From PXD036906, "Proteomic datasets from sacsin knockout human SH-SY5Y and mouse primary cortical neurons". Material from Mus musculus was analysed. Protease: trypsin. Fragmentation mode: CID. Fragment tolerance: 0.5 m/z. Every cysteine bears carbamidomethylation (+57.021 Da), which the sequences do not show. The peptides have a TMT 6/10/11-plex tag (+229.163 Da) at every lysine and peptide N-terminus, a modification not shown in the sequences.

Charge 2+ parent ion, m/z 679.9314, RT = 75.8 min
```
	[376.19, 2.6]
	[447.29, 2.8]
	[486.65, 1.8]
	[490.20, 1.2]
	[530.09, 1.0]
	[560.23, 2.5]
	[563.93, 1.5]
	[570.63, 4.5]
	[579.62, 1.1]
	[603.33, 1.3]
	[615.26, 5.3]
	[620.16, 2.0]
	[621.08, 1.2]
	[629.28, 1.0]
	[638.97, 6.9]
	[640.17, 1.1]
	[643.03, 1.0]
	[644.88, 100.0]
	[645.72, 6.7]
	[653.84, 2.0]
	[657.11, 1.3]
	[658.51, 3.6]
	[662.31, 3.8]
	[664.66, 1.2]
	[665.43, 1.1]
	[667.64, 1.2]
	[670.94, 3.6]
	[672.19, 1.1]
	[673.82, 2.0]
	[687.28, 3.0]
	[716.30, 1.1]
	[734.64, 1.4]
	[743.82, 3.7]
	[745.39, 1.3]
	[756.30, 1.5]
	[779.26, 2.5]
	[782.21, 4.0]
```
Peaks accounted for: y1 +K at 376.19, a3 at 615.26, p-H2O^2 at 670.94
First choice: NWLLLNK [80%] or CPRLRAK [5%]
Neutral mass: 1357.848 Da